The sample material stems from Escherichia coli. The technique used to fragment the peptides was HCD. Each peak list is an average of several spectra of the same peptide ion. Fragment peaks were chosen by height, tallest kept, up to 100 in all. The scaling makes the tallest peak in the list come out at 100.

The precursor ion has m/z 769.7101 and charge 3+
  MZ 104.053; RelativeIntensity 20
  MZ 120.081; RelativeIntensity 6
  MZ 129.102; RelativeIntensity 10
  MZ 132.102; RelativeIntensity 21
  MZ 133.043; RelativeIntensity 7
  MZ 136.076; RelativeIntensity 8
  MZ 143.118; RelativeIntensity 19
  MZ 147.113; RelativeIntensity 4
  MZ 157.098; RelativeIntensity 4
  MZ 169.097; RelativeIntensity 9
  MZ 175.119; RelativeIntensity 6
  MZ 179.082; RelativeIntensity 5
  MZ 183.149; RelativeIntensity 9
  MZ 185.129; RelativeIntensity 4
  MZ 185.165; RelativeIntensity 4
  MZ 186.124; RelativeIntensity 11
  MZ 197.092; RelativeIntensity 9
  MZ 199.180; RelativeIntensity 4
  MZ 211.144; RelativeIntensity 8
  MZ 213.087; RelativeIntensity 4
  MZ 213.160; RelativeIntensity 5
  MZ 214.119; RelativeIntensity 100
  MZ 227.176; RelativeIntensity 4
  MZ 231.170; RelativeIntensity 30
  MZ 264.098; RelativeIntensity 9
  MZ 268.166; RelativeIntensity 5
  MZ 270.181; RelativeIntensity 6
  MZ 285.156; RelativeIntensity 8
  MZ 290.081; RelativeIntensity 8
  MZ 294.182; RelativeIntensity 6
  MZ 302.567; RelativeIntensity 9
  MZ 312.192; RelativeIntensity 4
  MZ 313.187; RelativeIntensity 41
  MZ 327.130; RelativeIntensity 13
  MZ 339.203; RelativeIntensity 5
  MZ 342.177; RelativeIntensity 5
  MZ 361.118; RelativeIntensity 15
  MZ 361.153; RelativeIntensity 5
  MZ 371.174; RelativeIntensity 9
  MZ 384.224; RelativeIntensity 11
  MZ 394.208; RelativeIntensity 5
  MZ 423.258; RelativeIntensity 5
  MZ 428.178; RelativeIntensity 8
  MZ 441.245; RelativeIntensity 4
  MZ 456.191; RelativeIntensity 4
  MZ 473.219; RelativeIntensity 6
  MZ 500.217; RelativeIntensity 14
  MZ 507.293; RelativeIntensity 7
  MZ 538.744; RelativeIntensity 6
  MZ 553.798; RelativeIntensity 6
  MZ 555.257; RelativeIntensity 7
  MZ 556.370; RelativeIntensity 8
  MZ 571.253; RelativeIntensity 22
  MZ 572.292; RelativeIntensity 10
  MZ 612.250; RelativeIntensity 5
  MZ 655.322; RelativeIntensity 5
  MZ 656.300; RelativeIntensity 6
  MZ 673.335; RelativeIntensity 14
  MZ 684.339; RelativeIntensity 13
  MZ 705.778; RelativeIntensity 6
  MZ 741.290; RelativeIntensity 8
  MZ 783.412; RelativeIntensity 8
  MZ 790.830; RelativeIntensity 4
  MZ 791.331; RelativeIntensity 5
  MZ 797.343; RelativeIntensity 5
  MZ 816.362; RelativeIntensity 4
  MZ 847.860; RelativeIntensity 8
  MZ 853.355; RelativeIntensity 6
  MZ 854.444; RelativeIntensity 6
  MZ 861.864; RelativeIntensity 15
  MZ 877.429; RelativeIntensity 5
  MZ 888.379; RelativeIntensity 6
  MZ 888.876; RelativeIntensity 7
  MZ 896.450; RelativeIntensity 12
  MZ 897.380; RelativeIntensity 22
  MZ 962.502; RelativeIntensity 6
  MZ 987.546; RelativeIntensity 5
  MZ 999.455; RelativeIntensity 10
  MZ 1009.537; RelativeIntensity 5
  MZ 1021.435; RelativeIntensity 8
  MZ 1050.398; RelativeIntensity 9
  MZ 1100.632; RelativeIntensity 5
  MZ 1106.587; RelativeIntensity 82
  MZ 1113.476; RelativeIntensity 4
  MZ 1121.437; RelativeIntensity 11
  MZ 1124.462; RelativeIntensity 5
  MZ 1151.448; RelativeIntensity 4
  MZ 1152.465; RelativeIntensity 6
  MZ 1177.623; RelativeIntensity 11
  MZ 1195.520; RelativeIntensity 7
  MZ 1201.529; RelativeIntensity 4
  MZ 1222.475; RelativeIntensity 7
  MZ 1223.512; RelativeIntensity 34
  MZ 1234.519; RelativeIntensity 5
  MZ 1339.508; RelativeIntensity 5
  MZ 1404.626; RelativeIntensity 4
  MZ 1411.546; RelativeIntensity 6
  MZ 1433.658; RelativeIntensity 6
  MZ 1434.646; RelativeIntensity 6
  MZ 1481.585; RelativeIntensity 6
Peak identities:
mz,ion
132.102,y1+
231.170,y2+
896.450,y8+
1009.537,y9+
1106.587,y10+
1177.623,y11+
214.119,b2+
313.187,b3+
384.224,b4+
441.245,b5+
572.292,b6+
673.335,b7+
999.455,b10+
1201.529,b12+
213.160,y2-H2O+
197.092,b2-NH3+
555.257,b6-NH3+
655.322,b7-H2O+
656.300,b7-NH3+
1113.476,b11-NH3+
186.124,a2+
169.097,int. AP
183.149,int. PL-CO
185.129,int. AI
211.144,int. PL
213.087,int. PD
270.181,int. VAV
285.156,int. NVA
327.130,int. PDN
342.177,int. NVAG
361.118,int. DNM
361.153,int. AGMT
371.174,int. PLC[Carbamidomethyl]
428.178,int. TPDN
104.053,imm(M)
133.043,imm(C(cam))
Suggested sequence: VNVAGMTPDNMAPLC[Carbamidomethyl]EAIVAVL plus a sodium ion in place of a proton (+21.982 Da), site not determined
Confidence in the match: confident, 99%
Protein match: Aspartate aminotransferase (aspC, P00509)
Position in protein: 375-396